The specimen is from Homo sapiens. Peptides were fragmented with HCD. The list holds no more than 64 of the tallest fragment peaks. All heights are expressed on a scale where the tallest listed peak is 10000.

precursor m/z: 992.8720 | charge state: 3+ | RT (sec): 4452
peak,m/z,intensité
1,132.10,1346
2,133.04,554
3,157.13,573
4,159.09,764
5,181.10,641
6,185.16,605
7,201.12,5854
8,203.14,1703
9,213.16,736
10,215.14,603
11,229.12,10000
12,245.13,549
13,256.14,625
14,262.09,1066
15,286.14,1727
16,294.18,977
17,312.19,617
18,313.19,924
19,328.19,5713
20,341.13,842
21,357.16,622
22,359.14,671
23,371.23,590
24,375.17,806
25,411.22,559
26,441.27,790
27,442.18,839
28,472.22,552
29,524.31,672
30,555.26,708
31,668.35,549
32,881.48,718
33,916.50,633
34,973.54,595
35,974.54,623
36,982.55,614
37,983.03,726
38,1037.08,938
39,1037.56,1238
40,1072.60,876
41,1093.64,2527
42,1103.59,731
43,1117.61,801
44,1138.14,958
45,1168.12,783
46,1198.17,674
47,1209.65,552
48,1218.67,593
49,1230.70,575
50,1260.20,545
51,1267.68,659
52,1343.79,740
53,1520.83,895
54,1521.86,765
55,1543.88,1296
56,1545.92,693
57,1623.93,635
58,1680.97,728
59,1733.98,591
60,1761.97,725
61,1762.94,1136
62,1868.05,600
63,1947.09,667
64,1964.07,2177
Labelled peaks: 132.10 y1 | 133.04 immonium C(cam) | 159.09 immonium W | 185.16 internal LV-CO | 201.12 a2 | 203.14 y2 | 213.16 internal LV | 215.14 internal LT | 229.12 b2 | 262.09 internal TC(+57.02) | 294.18 internal PTL-H2O | 312.19 internal PTL | 313.19 y3-H2O | 328.19 b3 | 341.13 internal TC(+57.02)P-H2O | 357.16 internal LTC(+57.02)-H2O | 359.14 internal TC(+57.02)P | 375.17 internal LTC(+57.02) | 441.27 b4 | 472.22 internal LTC(+57.02)P | 524.31 b5-H2O | 973.54 y16-H2O^2+ | 982.55 y16^2+ | 1117.61 y9 | 1138.14 y19^2+ | 1209.65 y20-NH3^2+ | 1230.70 y10 | 1343.79 y11 | 1543.88 y13 | 1680.97 y14 | 1964.07 y16
ID: DLVLTC(+57.02)PTLPWHSLILRPQYEIQAI
Posterior probability: 99%
Modifications: carbamidomethylation on C6
Intensity explained: 63%
Backbone bonds with an ion: 12 of 24
Source protein: Protein THEMIS2 (THEMIS2, Q5TEJ8)
Position in protein: 189-213
Precursor neutral mass: 2975.594 Da
Order not shown by the fragments: D1-L2, T5-C6, P7-L9, P10-W11, S13-L14, R17-Q23